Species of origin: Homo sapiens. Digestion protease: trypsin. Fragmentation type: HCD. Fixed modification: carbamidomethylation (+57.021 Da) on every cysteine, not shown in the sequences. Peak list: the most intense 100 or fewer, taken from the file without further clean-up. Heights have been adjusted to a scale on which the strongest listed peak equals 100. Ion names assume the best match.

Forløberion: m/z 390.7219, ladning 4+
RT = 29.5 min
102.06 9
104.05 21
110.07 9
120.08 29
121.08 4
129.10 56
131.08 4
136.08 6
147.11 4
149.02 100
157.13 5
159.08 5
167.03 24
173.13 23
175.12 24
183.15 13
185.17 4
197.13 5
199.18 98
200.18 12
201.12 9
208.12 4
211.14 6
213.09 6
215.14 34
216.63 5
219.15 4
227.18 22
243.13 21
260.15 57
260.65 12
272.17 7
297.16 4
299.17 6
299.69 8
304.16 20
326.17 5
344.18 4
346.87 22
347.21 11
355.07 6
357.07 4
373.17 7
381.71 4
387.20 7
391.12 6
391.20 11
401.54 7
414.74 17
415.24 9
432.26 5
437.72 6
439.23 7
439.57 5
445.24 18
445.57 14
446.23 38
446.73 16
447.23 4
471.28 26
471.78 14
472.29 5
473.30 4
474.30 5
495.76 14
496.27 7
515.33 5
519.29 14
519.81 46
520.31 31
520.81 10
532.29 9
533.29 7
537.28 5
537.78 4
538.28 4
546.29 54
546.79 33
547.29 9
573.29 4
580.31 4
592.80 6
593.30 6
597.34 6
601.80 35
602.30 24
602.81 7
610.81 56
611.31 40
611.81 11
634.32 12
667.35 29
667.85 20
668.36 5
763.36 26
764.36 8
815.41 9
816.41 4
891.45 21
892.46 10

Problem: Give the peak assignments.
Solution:
y1 175.12
y2 304.16
y3 432.26
y3(2+) 216.63
y4 519.29
y4(2+) 260.15
y5 634.32
y6 763.36
y7 891.45
y7(2+) 446.23
y8(2+) 495.76
y9(2+) 546.29
y10(2+) 610.81
y11(2+) 667.35
y11(3+) 445.24
b2 227.18
y3-17(2+) 208.12
y7-17(2+) 437.72
y9-18(2+) 537.28
y10-18(2+) 601.80
a2 199.18
internal TV-28 173.13
internal TV 201.12
internal LE-28 215.14
internal LE 243.13
internal LET-18 326.17
internal LET 344.18
internal KED 373.17
E immonium 102.06
a2 M+1 200.18
y4(2+) M+1 260.65
y11(3+) M+1 445.57
y7(2+) M+1 446.73
y7(2+) M+2 447.23
y8(2+) M+1 496.27
y9-18(2+) M+1 537.78
y9(2+) M+1 546.79
y9(2+) M+2 547.29
y10-18(2+) M+1 602.30
y10-18(2+) M+2 602.81
y10(2+) M+1 611.31
y10(2+) M+2 611.81
y11(2+) M+1 667.85
y11(2+) M+2 668.36
y6 M+1 764.36
y7 M+1 892.46

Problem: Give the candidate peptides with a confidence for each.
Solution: LILETVKEDSKER - 99%

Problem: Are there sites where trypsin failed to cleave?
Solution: It contains 2, located after K7 and K11.

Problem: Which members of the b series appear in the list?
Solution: b2.

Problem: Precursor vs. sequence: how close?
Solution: Error +1.2 ppm vs. calculated m/z 390.7214.